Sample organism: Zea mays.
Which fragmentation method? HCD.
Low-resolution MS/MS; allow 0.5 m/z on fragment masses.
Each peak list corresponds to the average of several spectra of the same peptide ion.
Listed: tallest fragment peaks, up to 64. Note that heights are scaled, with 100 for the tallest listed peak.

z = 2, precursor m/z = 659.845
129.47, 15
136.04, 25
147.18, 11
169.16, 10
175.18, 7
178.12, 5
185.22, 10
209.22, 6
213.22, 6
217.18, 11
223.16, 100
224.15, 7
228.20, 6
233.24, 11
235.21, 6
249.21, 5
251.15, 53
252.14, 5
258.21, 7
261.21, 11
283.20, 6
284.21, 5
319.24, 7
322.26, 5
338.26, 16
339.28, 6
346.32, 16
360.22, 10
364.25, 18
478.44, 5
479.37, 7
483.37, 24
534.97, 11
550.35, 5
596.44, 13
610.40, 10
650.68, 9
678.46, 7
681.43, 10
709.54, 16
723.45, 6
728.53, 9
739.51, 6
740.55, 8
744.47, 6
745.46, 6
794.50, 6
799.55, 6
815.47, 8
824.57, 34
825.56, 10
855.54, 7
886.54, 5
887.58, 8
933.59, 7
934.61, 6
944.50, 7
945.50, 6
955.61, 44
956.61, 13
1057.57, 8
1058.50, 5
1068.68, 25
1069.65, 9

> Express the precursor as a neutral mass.
1317.675 Da, which is the difference m/z − 1.00728 multiplied by 2.

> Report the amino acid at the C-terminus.
Lysine, i.e. K.

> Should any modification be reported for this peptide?
No.

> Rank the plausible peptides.
1. SYLMDLLHAQK	confident

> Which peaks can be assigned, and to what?
a(2) at 223.16, b(2) at 251.15, y(8) at 955.61, y(7) at 824.57, y(9) at 1068.68, Imm-Y at 136.04, y(4) at 483.37, b(3) at 364.25, y(3) or b(3)-H2O at 346.32, y(6) at 709.54, y(5) at 596.44, y(8) isotope at 956.61, y(9)++ at 534.97, b(2)-H2O at 233.24, y(1) at 147.18, y(7) isotope at 825.56, b(5) at 610.40, y(9) isotope at 1069.65, y(2)-NH3 at 258.21, b(6) at 723.45

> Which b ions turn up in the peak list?
b2, b3, b5 and b6.